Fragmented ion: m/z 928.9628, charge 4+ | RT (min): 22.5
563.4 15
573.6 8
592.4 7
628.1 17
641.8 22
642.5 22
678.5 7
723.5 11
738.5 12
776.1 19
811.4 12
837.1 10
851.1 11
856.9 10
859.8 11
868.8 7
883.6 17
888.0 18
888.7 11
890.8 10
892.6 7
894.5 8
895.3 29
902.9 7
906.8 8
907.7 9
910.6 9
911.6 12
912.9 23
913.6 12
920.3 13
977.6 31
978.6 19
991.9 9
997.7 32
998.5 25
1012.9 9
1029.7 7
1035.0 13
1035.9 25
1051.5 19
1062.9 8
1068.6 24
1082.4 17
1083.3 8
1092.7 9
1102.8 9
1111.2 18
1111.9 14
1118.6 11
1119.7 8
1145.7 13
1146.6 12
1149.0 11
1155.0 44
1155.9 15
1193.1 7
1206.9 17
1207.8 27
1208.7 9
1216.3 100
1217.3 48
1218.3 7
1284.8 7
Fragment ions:
563.4	y4
678.5	y5
906.8	y7
977.6	y8
1092.7	y9
1206.9	y10
1216.3	y21++
1284.8	y22++
902.9	y23+++
997.7	y26+++
1155.0	y30+++
723.5	b6
1145.7	b10
573.6	b10++
1082.4	b19++
592.4	b5-H2O
811.4	y21+++ or b14++
1111.2	y19++ or y29+++
978.6	y8 isotope
1146.6	b10 isotope
Proposed peptide: HNMKVLPGMHHPIQMKPADSEKNN[Deamidated]AVEDRKLF
Chance of being right: 75%
Other contenders: HNMKVLPGMHHPIQMKPADSEKN[Deamidated]NAVEDRKLF (15%)
The site of the modification is ambiguous.
Protein match: CUGBP Elav-like family member 1 (CELF1, Q92879) | Protein's organism: Homo sapiens | Measured neutral mass: 3711.822 Da

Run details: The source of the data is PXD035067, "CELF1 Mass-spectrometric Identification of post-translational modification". In terms of species, the sample is from Homo sapiens. Experimental condition: strain: MCF-10A; material: cells, GFP-CELF1 immunoprecipitate gel band; genotype: overexpression of GFP-tagged wild-type CELF1; extract: chymotrypsin digest. The protein sample was treated with chymotrypsin for digestion. Measured on Orbitrap Fusion Lumos (CID). Fragment masses are of low resolution, good to about 0.5 m/z.